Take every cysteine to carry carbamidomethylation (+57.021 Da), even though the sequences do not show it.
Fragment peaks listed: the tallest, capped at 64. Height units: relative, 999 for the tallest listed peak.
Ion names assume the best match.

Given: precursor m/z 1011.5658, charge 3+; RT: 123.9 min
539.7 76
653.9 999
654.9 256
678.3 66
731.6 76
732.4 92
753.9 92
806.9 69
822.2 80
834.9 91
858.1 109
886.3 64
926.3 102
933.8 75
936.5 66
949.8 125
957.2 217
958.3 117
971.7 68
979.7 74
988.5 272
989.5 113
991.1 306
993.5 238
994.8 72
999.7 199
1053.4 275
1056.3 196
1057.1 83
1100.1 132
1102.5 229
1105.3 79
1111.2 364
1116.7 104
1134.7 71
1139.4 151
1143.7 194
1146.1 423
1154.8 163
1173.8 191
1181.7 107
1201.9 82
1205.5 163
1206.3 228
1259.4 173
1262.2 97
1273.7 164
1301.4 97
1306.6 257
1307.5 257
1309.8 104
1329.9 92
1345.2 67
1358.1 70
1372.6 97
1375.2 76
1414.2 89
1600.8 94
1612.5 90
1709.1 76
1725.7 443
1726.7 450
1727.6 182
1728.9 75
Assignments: no ion series assigned
ID: no reliable match
Observed mass: 3031.676 Da

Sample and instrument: The protease used was trypsin. Peptide fragmentation: CID. The fragment scans are low resolution (about ±0.5 m/z).